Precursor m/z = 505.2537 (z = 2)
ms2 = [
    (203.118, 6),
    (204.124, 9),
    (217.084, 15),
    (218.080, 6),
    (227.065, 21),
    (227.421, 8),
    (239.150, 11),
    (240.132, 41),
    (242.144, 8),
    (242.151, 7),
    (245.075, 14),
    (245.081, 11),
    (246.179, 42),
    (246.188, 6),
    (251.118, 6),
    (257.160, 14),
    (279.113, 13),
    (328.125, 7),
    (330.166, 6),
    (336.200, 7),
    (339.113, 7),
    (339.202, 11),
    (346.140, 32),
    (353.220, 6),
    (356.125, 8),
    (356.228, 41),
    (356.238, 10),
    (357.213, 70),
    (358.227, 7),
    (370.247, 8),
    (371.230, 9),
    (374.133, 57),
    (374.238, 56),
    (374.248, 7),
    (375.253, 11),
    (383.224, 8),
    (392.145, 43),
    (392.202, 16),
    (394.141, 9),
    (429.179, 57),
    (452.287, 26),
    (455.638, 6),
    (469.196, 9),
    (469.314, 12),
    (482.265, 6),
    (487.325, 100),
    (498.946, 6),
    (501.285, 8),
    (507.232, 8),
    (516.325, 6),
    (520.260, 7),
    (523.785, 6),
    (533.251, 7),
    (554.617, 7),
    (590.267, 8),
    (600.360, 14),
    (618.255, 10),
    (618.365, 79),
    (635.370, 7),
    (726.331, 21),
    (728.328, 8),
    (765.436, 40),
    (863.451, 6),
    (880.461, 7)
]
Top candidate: EDFMIQKV - near certain
PTMs: none | Chemical formula: C45H72N10O14S | Calculated mass: 1008.4950 Da | Neutral mass: 1008.493 Da | Order not shown by the fragments: K7-V8
Fragment ions:
217.08  a2
227.07  b2-H2O
242.15  int IQ
245.08  b2
246.18  y2
257.16  int QK
356.23  y3-H2O
357.21  y3-NH3
370.25  int IQK
374.13  b3-H2O
374.24  y3
383.22  y6²⁺
392.15  b3
392.20  int FMI
394.14  int DFM
469.31  y4-H2O
487.33  y4
501.29  int MIQK
520.26  int FMIQ
618.26  b5-H2O
618.37  y5
765.44  y6
880.46  y7

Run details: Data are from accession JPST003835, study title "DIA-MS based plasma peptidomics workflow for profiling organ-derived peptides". Biological source: Mus musculus. The sample: material: plasma; extract: endogenous peptide extract. Protease digestion: not performed. The spectra were recorded on timsTOF HT.